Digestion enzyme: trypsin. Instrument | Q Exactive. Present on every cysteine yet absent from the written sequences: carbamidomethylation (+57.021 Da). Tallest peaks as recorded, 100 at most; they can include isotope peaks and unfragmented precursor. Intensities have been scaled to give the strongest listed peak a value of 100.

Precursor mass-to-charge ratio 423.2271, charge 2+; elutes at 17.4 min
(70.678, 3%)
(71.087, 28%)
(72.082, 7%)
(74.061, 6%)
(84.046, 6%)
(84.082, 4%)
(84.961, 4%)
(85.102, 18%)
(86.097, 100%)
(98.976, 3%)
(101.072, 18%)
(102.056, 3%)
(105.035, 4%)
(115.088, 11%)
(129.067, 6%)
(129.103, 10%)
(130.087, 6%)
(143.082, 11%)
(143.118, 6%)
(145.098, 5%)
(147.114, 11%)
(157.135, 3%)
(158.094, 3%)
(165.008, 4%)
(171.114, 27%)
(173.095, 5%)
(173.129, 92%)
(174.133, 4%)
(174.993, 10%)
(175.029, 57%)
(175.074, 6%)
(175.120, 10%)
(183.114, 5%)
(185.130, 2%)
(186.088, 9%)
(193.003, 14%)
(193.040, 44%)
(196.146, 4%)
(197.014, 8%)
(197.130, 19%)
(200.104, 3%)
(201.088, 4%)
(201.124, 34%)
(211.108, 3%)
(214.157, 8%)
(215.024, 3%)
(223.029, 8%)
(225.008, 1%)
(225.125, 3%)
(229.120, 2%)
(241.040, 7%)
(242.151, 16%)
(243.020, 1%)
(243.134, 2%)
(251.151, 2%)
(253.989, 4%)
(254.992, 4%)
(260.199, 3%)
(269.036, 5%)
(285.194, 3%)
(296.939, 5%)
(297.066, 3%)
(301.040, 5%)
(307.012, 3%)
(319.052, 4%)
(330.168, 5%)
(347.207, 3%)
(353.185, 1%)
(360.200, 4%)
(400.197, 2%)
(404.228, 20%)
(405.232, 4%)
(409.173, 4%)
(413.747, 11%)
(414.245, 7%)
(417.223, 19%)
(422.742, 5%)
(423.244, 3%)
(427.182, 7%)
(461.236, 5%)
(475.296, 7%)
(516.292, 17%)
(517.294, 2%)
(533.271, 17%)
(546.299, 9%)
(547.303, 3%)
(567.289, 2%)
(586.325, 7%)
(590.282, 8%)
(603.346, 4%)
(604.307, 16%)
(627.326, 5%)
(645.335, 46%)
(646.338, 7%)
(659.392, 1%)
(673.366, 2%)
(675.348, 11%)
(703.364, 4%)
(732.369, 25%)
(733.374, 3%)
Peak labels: 74.061 is imm(T), 84.046 is imm(E-18), 86.097 is imm(L/I), 102.056 is imm(E), 143.118 is a2, 158.094 is y1-17, 171.114 is b2, 175.120 is y1, 200.104 is int. GAA, 214.157 is a3, 242.151 is b3, 347.207 is y3, 404.228 is y4, 405.232 is y4 iso1, 533.271 is y5, 604.307 is y6, 675.348 is y7, 732.369 is y8, 733.374 is y8 iso1
Peptide call: LGAAEGTAR
Certainty: 0.99
Runners-up: none
Calculated monoisotopic mass: 844.4403 Da
Precursor mass error: -0.7 ppm
Matched intensity: 28%
Backbone bonds with an ion: 7 of 8
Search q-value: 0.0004
Measured neutral mass: 844.440 Da
Stretches of unproven order: T7-A8